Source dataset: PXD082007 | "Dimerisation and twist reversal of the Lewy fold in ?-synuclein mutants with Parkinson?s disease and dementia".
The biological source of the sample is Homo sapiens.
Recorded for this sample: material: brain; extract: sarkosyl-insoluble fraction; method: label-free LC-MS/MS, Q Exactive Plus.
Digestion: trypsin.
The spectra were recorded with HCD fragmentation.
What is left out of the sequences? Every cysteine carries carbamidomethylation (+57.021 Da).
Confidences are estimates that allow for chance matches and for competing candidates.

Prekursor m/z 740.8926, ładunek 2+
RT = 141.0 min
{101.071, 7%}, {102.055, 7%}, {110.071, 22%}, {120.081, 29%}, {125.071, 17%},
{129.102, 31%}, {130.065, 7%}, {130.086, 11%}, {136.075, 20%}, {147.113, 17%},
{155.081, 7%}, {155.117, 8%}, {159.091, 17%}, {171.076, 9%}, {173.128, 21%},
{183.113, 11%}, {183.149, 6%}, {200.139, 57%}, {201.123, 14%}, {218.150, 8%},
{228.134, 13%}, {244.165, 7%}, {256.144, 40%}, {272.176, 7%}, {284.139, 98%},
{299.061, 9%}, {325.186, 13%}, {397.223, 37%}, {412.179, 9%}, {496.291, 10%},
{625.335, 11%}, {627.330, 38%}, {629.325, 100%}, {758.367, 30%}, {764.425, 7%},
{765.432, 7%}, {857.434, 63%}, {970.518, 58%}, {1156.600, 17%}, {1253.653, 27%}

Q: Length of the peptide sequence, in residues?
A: Number of residues: 13.

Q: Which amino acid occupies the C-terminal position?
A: K, that is, lysine.

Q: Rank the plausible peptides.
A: NLPWIVEPGQEAK
How sure: confident

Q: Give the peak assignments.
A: 101.071 (Q immonium) | 102.055 (E immonium) | 129.102 (y1-H2O) | 130.086 (y1-NH3) | 147.113 (y1) | 155.081 (int. PG) | 159.091 (W immonium) | 200.139 (a2) | 201.123 (y2-NH3) | 218.150 (y2) | 228.134 (b2) | 256.144 (int. PW-CO) | 284.139 (int. PW) | 325.186 (b3) | 397.223 (int. LPW) | 412.179 (int. EPGQ) | 496.291 (int. PWIV) | 625.335 (int. PWIVE) | 627.330 (y11++) | 629.325 (y6) | 758.367 (y7) | 857.434 (y8) | 970.518 (y9) | 1156.600 (y10) | 1253.653 (y11)

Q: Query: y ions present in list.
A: y1, y2, y6, y7, y8, y9, y10 and y11.

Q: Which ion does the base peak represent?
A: Assignment for m/z 629.325: y6, i.e. the last 6 residues (PGQEAK), charge 1+.